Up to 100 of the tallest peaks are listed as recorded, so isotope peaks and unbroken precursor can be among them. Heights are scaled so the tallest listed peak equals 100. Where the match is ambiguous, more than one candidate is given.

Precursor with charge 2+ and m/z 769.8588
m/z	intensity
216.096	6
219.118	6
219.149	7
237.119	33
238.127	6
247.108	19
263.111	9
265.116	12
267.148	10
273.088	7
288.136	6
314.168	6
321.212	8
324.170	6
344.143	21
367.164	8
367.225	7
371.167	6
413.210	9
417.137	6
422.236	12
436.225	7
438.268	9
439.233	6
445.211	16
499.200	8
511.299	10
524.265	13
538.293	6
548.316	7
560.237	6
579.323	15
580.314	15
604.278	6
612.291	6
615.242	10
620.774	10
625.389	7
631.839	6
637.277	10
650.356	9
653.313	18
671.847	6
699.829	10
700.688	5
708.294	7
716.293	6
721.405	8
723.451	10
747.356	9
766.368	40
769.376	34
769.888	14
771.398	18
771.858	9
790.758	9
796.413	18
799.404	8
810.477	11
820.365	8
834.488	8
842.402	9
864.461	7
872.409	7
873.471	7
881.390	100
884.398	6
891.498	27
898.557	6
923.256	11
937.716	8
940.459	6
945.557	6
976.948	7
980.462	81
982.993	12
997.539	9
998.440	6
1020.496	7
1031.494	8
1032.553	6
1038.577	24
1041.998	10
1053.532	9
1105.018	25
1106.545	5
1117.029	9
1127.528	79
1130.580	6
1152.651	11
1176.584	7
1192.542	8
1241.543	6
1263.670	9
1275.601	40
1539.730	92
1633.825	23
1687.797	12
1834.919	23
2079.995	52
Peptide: TYFFVDNQYWR
Posterior probability: 0.99
Formula: C75H95N17O19
Share of listed intensity explained: 27%
Protein: Macrophage metalloelastase (MMP12, P39900)
Protein positions: 392-402
Precursor neutral mass: 1537.703 Da
Stretches of unproven order: T1-Y2, N7-Q8, Y9-R11
Interpreted peaks: 237.12 [a2] | 247.11 [b2-H2O] | 265.12 [b2] | 524.27 [y3] | 766.37 [y5] | 881.39 [y6] | 980.46 [y7] | 998.44 [b8-NH3] | 1127.53 [y8]

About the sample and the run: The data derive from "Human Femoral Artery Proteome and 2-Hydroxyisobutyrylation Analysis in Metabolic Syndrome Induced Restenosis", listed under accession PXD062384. The specimen is from Homo sapiens. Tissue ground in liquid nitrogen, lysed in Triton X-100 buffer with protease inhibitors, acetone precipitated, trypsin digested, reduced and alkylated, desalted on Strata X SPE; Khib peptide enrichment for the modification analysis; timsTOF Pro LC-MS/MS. The sample was digested using trypsin. The peptides were measured on timsTOF Pro. Fragments with a clear isotope pattern were recalculated as singly charged ions.